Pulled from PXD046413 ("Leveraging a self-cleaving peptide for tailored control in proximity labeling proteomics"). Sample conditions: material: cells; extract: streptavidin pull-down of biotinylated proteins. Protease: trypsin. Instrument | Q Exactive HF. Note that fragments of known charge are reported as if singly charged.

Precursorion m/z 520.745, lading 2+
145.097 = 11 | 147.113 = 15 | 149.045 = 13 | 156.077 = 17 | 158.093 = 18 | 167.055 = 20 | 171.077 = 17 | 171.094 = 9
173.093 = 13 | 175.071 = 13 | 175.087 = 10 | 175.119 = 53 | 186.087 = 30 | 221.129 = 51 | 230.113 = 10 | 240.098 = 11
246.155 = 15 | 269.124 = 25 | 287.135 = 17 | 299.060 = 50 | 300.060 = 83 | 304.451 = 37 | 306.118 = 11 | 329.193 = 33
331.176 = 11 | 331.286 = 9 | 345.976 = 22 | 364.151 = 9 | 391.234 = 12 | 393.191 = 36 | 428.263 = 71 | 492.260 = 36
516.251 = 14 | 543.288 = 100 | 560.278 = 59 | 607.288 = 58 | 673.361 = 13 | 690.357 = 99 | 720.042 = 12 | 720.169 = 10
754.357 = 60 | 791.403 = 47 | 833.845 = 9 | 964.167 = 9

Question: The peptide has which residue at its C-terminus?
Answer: R (arginine).

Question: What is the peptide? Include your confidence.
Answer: GGATFDVAM(+15.99)R (99%)

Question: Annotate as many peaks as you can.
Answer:
- 158.093: a3
- 175.119: y1
- 186.087: b3
- 230.113: int(GAT)
- 269.124: b4-H2O
- 287.135: b4
- 329.193: y3-CH4SO
- 364.151: int(TFD)
- 393.191: y3
- 428.263: y4-CH4SO
- 492.260: y4
- 543.288: y5-CH4SO
- 607.288: y5
- 690.357: y6-CH4SO
- 754.357: y6
- 791.403: y7-CH4SO